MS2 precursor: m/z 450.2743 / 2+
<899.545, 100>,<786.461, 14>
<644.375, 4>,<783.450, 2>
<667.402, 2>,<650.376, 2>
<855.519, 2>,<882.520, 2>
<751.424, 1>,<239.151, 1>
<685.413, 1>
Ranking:
* VRASPRTL (very likely, 90%)
Mods: none
Theoretical neutral mass: 898.5348 Da
Mass error: -0.9 ppm
Share of listed intensity explained: 86%
Precursor neutral mass: 898.534 Da
Order taken from the database: V1-R2, A3-R6, T7-L8
Ions assigned: 899.545 (p), 644.375 (y6), 783.450 (y7-NH3), 667.402 (b6), 650.376 (b6-NH3), 751.424 (b7-NH3), 239.151 (b2-NH3)

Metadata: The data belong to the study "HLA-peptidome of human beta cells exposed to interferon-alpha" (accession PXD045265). Sample origin: Homo sapiens. Sample conditions: strain: ECN90 beta-cell line; material: pancreatic beta cells; treatment: interferon-alpha; fraction: even HPLC fractions pool. Protease digestion: not performed. Spectrometer: Q Exactive HF.